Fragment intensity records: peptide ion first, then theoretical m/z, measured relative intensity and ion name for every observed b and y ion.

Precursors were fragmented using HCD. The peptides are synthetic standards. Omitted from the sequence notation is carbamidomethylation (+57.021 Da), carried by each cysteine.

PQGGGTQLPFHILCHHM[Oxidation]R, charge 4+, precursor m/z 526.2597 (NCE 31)
175.1190(98) = y1
226.1186(222) = b2
230.1103(64) = y3++
283.1401(58) = b3
322.1544(55) = y2
340.1616(17) = b4
373.8481(43) = y8+++
397.1830(49) = b5
422.8709(12) = y9+++
435.1971(22) = y6++
455.2219(220) = y10+++
459.2133(109) = y3
491.7391(77) = y7++
492.9166(15) = y11+++
498.2307(111) = b6
560.2686(399) = y8++
560.7803(184) = b11++
588.2925(14) = y14+++
596.2722(73) = y4
607.2996(57) = y15+++
617.3224(14) = b12++
626.2892(393) = b7
633.8028(180) = y9++
682.3292(999) = y10++
738.8712(184) = y11++
739.3734(228) = b8
756.3028(93) = y5
802.9005(19) = y12++
869.3869(163) = y6
938.9565(17) = y16++
983.4945(62) = b10
1119.5299(15) = y8

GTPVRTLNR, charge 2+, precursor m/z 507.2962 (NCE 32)
159.0764(311) = b2
175.1190(999) = y1
289.1619(81) = y2
402.2459(115) = y3
428.2616(675) = y7++
478.7854(86) = y8++
503.2936(401) = y4
511.2987(138) = b5
612.3464(44) = b6
725.4304(100) = b7
839.4734(859) = b8

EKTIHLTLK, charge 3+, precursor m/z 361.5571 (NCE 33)
147.1128(999) = y1
258.1448(79) = b2
260.1969(418) = y2
306.1974(472) = y5++
359.1925(59) = b3
361.2445(468) = y3
361.7134(17) = b6++
362.7394(94) = y6++
413.2633(67) = y7++
472.2766(22) = b4
474.3286(365) = y4
609.3355(69) = b5
611.3875(341) = y5
722.4196(17) = b6
724.4716(34) = y6
825.5193(32) = y7

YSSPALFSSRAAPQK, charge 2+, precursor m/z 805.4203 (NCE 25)
147.1128(97) = y1
372.2242(526) = y3
443.2613(67) = y4
619.3086(68) = b6
636.8566(999) = y12++
680.3726(593) = y13++
723.8886(149) = y14++
732.3675(58) = b14++
757.4315(61) = y7
844.4636(282) = y8
991.5320(334) = y9
1104.6160(155) = y10
1175.6531(61) = y11
1238.6165(499) = b12
1272.7059(202) = y12

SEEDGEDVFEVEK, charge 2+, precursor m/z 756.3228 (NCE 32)
147.1128(475) = y1
217.0819(999) = b2
276.1554(266) = y2
375.2238(209) = y3
504.2664(283) = y4
651.3348(453) = y5
750.4033(410) = y6
865.4302(499) = y7
1051.4943(287) = y9
1166.5211(319) = y10
1295.5637(260) = y11

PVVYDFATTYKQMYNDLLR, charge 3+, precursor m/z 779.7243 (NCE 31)
175.1190(290) = y1
197.1284(999) = b2
296.1969(274) = b3
630.3569(108) = y5
672.3425(98) = y10++
773.3901(164) = y12++
793.4203(232) = y6
808.9087(118) = y13++
882.4429(283) = y14++
924.4608(281) = y7
939.9564(138) = y15++
1021.4880(445) = y16++
1052.5193(533) = y8
1071.0222(718) = y17++
1120.5564(171) = y18++
1343.6776(152) = y10
1444.7253(131) = y11
1545.7729(138) = y12